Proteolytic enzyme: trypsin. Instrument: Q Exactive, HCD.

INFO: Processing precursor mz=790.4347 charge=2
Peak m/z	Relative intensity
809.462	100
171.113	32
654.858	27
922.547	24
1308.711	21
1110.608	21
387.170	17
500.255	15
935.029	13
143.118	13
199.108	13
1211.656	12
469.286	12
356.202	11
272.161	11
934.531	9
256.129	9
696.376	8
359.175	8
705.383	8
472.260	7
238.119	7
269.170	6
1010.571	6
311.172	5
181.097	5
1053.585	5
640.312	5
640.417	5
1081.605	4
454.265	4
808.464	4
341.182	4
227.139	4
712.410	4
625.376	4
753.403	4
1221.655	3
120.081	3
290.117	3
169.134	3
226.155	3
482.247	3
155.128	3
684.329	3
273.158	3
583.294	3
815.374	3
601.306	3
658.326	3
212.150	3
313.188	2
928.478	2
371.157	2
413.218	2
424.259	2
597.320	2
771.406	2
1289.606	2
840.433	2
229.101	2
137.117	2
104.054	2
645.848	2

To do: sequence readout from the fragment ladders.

The precursor ion at m/z 790.4347 carries charge 2+, so its neutral mass is 1578.855 Da.

For the y series, read from the C-terminus and start from water plus a proton (19.018):
y1 155.128: +136.110 = K(+8.01)
y2 212.150: +57.022 = G
y3 269.170: +57.020 = G
y4 356.202: +87.032 = S
y5 469.286: +113.084 = L/I
y ion 625.376: +156.090 = a gap that fits R, or G + V (order open)
y ion 712.410: +87.034 = S
y ion 809.462: +97.052 = P
y ion 922.547: +113.085 = L/I
y ion 1053.585: +131.038 = M
y ion 1110.608: +57.023 = G
y ion 1211.656: +101.048 = T
y ion 1308.711: +97.055 = P
Interval from the last y ion to the full peptide (MH+): 271.15 = a gap that this step does not resolve

b ladder, read from the N-terminal end, beginning with a proton (1.007):
b2 171.113: +170.106 = a gap that fits A + V, or G + L/I (order open)
b3 272.161: +101.048 = T
b ion 658.326: +386.165 = a gap that this step does not resolve
b ion 771.406: +113.080 = L/I

So far the sequence reads [170.106 Da]TPTGMLPS[156.090 Da]LSGGK[+8.0142], with masses in place of the unread parts. L = Leu or Ile.

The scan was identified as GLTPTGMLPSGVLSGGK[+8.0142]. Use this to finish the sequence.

Gap 170.106 -> GL (170.106)
Gap 156.090 -> GV (156.090)
Peptide mass: 1578.853 Da (calculated).

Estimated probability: 0.99
Peaks accounted for:
155.128 → y1
212.150 → y2
269.170 → y3
356.202 → y4
469.286 → y5
625.376 → y7
712.410 → y8
809.462 → y9
922.547 → y10
1053.585 → y11
1110.608 → y12
1211.656 → y13
1308.711 → y14
654.858 → y14^2+
705.383 → y15^2+
171.113 → b2
272.161 → b3
658.326 → b7
771.406 → b8
137.117 → y1-18
645.848 → y14-18^2+
696.376 → y15-18^2+
640.312 → b7-18
753.403 → b8-18
143.118 → a2
181.097 → int. TP-18
199.108 → int. TP
238.119 → int. PTG-18
256.129 → int. PTG
290.117 → int. TGM
341.182 → int. PSGV
387.170 → int. PTGM
454.265 → int. PSGVL
500.255 → int. PTGML
104.054 → imm. M